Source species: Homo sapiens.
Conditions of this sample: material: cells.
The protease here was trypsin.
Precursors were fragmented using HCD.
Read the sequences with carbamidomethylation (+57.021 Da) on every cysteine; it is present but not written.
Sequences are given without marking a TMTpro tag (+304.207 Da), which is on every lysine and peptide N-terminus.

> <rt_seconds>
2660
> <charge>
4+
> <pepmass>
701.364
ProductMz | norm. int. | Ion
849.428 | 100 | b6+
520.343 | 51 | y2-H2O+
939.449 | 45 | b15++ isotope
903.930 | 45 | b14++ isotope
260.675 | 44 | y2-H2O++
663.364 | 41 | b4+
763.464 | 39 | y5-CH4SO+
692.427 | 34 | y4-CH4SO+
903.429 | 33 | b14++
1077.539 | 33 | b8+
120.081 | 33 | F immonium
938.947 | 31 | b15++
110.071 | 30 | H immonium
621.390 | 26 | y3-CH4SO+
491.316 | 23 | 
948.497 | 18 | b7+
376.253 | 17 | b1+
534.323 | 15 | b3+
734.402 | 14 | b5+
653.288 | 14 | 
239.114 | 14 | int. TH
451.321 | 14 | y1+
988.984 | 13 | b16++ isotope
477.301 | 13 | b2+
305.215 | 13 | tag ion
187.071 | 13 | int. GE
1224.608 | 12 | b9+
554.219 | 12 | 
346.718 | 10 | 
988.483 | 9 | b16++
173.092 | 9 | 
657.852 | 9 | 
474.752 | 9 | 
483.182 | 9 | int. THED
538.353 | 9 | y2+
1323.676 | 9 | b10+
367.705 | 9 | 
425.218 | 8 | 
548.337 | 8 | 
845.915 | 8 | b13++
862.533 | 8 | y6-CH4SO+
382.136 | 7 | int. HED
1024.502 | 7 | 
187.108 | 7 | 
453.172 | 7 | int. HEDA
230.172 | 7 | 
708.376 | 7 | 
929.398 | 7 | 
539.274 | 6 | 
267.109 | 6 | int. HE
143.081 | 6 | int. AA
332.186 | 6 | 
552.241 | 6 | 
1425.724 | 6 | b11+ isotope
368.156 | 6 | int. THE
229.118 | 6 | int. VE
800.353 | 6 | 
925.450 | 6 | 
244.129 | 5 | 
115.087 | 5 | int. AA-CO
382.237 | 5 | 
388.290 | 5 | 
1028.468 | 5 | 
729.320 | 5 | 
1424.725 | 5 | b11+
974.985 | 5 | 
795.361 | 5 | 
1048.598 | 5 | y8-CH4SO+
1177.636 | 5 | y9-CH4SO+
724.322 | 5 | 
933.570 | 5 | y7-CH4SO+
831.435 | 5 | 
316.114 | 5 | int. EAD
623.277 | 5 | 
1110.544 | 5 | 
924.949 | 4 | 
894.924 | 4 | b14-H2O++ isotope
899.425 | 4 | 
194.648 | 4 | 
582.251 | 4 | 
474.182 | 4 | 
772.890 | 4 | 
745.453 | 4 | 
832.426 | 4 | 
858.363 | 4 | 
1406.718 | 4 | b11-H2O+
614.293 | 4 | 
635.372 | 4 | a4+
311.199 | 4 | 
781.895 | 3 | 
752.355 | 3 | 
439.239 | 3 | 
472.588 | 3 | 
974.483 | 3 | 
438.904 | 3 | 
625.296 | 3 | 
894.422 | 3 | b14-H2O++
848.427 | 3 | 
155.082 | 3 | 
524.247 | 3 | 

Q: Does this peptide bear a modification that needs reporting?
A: Yes, the peptide is modified: oxidation on M19.

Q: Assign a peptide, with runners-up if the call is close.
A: ATGEADVEFVTHEDAVAAM(ox)SK (highly likely)